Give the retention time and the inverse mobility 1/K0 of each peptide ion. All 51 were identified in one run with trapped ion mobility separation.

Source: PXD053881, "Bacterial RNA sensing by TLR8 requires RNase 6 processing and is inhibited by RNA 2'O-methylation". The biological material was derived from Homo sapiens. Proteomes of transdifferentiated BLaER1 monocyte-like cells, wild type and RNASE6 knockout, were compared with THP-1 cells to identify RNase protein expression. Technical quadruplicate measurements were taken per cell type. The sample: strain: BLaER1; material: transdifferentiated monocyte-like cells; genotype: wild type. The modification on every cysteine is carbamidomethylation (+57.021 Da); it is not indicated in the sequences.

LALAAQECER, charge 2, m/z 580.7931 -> 1/K0 0.893, RT 21.2 min
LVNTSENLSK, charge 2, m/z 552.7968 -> 1/K0 0.875, RT 13.7 min
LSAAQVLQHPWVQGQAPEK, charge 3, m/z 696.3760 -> 1/K0 0.948, RT 62.1 min
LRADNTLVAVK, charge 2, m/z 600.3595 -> 1/K0 0.931, RT 24.5 min
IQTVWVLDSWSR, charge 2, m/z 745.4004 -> 1/K0 1.009, RT 81.7 min
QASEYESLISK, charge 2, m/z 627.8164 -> 1/K0 0.907, RT 38.9 min
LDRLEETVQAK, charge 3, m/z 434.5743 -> 1/K0 0.758, RT 20.0 min
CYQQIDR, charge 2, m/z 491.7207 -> 1/K0 0.828, RT 9.1 min
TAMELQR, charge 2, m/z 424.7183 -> 1/K0 0.767, RT 13.2 min
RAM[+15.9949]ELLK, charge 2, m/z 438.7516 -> 1/K0 0.812, RT 7.4 min
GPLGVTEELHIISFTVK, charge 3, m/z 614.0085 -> 1/K0 0.854, RT 82.0 min
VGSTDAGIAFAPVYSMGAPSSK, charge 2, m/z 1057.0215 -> 1/K0 1.191, RT 73.0 min
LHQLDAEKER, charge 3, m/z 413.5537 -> 1/K0 0.753, RT 6.8 min
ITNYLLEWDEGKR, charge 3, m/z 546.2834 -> 1/K0 0.820, RT 65.2 min
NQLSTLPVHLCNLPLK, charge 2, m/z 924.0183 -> 1/K0 1.168, RT 71.7 min
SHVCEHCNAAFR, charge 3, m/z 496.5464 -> 1/K0 0.759, RT 6.9 min
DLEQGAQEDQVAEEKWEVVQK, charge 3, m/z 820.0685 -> 1/K0 0.958, RT 55.1 min
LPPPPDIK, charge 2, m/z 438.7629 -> 1/K0 0.753, RT 31.1 min
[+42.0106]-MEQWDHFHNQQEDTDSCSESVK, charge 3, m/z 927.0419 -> 1/K0 0.986, RT 51.1 min
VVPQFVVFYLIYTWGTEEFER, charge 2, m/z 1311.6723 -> 1/K0 1.346, RT 95.4 min
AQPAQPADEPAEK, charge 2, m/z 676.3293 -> 1/K0 0.944, RT 8.3 min
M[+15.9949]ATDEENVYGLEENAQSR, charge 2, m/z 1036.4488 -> 1/K0 1.134, RT 42.3 min
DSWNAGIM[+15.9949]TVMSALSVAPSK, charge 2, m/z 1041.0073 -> 1/K0 1.182, RT 90.8 min
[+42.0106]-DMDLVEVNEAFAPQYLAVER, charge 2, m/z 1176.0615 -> 1/K0 1.252, RT 90.7 min
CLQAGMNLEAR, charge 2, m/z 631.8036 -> 1/K0 0.922, RT 35.0 min
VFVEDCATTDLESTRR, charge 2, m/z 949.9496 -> 1/K0 1.133, RT 42.2 min
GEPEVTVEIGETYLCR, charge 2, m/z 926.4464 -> 1/K0 1.102, RT 72.1 min
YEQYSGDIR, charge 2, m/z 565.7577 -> 1/K0 0.894, RT 18.0 min
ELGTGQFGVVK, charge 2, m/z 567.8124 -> 1/K0 0.894, RT 42.6 min
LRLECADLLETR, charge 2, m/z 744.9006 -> 1/K0 1.048, RT 55.4 min
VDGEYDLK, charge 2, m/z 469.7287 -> 1/K0 0.805, RT 18.0 min
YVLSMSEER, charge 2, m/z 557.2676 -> 1/K0 0.883, RT 34.2 min
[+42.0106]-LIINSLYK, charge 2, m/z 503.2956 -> 1/K0 0.854, RT 77.2 min
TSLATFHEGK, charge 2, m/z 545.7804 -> 1/K0 0.903, RT 15.0 min
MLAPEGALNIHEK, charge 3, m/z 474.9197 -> 1/K0 0.824, RT 41.3 min
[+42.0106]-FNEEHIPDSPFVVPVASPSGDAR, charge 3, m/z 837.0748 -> 1/K0 0.940, RT 81.5 min
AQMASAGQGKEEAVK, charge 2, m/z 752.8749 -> 1/K0 1.019, RT 20.3 min
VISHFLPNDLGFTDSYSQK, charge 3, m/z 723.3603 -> 1/K0 0.903, RT 71.9 min
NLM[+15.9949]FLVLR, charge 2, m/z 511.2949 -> 1/K0 0.856, RT 72.8 min
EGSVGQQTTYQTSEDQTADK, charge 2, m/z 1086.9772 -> 1/K0 1.166, RT 16.6 min
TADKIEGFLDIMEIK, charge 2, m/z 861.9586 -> 1/K0 1.115, RT 84.3 min
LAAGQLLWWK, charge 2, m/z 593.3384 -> 1/K0 0.901, RT 78.8 min
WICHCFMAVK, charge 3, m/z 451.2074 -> 1/K0 0.745, RT 44.4 min
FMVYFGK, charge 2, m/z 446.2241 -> 1/K0 0.812, RT 58.3 min
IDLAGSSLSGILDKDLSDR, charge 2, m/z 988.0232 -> 1/K0 1.212, RT 79.1 min
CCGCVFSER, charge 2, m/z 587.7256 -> 1/K0 0.894, RT 19.1 min
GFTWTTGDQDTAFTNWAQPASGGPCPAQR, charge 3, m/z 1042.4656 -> 1/K0 1.028, RT 80.6 min
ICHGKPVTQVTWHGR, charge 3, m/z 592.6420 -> 1/K0 0.885, RT 12.4 min
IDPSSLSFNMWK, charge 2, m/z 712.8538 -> 1/K0 0.966, RT 80.1 min
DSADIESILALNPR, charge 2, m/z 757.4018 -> 1/K0 1.039, RT 81.1 min
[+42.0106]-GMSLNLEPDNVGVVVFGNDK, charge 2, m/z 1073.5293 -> 1/K0 1.210, RT 87.0 min